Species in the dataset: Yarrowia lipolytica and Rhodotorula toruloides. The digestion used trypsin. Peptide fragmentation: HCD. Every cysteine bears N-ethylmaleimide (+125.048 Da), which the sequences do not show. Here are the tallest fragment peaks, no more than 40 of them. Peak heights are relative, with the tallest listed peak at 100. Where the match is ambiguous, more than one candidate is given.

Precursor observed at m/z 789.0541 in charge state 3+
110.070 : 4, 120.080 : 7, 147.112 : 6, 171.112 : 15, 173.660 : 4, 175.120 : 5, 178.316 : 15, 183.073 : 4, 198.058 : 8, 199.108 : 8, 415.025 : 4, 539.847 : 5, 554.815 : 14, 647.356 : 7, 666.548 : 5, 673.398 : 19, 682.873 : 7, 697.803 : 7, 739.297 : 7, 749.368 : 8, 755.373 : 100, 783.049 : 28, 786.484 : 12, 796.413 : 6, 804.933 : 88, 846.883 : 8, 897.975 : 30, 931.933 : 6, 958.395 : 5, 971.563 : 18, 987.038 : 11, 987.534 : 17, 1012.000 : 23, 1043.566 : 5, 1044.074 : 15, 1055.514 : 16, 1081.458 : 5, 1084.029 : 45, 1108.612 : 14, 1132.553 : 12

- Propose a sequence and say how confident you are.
  #1 TPGSCWPFAGQHGQIGIQLSR, confident, 99%

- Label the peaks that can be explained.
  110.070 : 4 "H immonium", 120.080 : 7 "F immonium", 147.112 : 6 "?", 171.112 : 15 "a2", 173.660 : 4 "?", 175.120 : 5 "y1", 178.316 : 15 "?", 183.073 : 4 "?", 198.058 : 8 "?", 199.108 : 8 "b2", 415.025 : 4 "?", 539.847 : 5 "?", 554.815 : 14 "y10²⁺", 647.356 : 7 "y12²⁺", 666.548 : 5 "?", 673.398 : 19 "y6", 682.873 : 7 "y13²⁺", 697.803 : 7 "b12²⁺", 739.297 : 7 "?", 749.368 : 8 "?", 755.373 : 100 "y20³⁺", 783.049 : 28 "parent-H2O³⁺", 786.484 : 12 "y7", 796.413 : 6 "y15-NH3²⁺", 804.933 : 88 "y15²⁺", 846.883 : 8 "b15²⁺", 897.975 : 30 "y16²⁺", 931.933 : 6 "b17²⁺", 958.395 : 5 "?", 971.563 : 18 "y9", 987.038 : 11 "?", 987.534 : 17 "?", 1012.000 : 23 "y17²⁺", 1043.566 : 5 "?", 1044.074 : 15 "?", 1055.514 : 16 "y18²⁺", 1081.458 : 5 "?", 1084.029 : 45 "y19²⁺", 1108.612 : 14 "y10", 1132.553 : 12 "y20²⁺"